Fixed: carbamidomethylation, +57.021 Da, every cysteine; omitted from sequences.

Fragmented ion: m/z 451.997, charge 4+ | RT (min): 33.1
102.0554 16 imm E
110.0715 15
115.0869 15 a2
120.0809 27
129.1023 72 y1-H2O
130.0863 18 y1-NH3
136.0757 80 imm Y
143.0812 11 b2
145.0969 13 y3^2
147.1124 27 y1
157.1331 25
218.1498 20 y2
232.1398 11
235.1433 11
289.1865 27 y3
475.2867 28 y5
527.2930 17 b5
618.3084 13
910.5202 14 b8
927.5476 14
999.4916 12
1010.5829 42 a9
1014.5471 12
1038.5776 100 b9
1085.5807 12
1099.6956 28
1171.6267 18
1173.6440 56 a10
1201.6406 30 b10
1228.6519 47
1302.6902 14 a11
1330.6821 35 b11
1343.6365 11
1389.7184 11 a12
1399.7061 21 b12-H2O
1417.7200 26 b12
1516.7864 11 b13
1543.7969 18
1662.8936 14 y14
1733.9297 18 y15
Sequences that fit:
  AALRDVRQQYESVAAK, 99%
Modifications: none
Molecular formula: C77H129N25O25
Matched intensity: 73%
From protein: Vimentin (Vim, P20152)
Residues: 267-282
Organism: Mus musculus
Measured neutral mass: 1803.959 Da
Order taken from the database: L3-D5, V6-Q8

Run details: The sample comes from Mus musculus. Prep note: protease digestion skipped. Analysis was carried out on Q Exactive.